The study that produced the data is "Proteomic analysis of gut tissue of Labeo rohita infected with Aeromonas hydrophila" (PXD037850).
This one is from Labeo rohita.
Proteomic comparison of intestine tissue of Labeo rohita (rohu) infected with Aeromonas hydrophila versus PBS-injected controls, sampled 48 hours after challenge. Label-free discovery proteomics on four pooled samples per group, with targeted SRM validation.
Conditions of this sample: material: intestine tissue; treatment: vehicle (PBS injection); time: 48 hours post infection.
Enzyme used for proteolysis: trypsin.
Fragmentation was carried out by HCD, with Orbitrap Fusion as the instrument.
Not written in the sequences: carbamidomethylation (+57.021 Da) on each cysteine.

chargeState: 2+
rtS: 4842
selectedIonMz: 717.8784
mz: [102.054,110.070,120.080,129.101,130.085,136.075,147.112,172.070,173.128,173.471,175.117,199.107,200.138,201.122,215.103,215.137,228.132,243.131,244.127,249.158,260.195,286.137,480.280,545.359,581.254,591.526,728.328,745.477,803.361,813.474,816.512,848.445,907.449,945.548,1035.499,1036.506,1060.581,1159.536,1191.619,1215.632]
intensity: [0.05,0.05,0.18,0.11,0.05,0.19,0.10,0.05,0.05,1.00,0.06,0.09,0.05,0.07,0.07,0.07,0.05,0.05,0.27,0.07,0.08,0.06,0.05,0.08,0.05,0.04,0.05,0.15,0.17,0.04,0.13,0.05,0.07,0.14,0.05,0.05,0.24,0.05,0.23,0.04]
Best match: SGVMDEASIATILK - near certain
Chemical formula: C61H107N15O22S
Share of listed intensity explained: 36%
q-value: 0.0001
Taxon: Labeo rohita
Measured neutral mass: 1433.742 Da
Residues the ladder does not order: S1-V3, S8-I9, A10-I12
Fragment matches: 244.127 -> b3; 1060.581 -> y10; 1191.619 -> y11; 745.477 -> y7; 945.548 -> y9; 816.512 -> y8; 129.101 -> y1-H2O; 147.112 -> y1; 260.195 -> y2; 545.359 -> y5; 102.054 -> imm E; 130.085 -> y1-NH3